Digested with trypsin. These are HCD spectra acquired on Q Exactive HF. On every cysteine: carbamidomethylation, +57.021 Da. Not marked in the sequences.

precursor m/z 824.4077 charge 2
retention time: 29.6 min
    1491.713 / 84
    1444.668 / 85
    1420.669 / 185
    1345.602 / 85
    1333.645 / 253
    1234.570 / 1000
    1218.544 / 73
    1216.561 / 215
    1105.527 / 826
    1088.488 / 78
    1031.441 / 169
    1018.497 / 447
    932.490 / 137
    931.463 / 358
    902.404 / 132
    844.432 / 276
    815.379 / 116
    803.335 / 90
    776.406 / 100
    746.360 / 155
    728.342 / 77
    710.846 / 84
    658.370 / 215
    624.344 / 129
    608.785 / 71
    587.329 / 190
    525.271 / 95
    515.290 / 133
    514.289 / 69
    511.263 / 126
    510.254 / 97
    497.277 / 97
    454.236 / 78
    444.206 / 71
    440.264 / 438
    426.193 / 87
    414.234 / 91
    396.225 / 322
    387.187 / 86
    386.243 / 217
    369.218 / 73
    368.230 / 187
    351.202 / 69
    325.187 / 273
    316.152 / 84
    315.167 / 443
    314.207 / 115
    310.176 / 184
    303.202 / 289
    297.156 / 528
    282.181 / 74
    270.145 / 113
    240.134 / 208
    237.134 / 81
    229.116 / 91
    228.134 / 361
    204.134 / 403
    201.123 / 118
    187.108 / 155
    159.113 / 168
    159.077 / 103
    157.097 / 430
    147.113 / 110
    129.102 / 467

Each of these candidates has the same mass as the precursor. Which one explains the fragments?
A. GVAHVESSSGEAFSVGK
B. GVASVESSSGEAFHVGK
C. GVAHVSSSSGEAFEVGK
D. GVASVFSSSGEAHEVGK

B - GVASVESSSGEAFHVGK.

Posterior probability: 0.99
What each peak is:
1234.570 y12
1105.527 y11
297.156 b4-H2O
129.102 a2
1018.497 y10
315.167 b4
440.264 y4
157.097 b2
204.134 y2
228.134 b3
931.463 y9
396.225 b5-H2O
303.202 y3
844.432 y8
1333.645 y13
386.243 a5
658.370 y6
1216.561 y12-H2O
587.329 y5
1420.669 y14
746.360 y15²⁺
187.108 y2-NH3
201.123 internal-VE-CO
147.113 y1
159.077 internal-AS
525.271 b6-H2O
229.116 internal-VE
414.234 b5
387.187 internal-ASVE
1345.602 b14
1444.668 b15
316.152 internal-SVE
1491.713 y15
710.846 y14²⁺
237.134 internal-HV
608.785 y12-H2O²⁺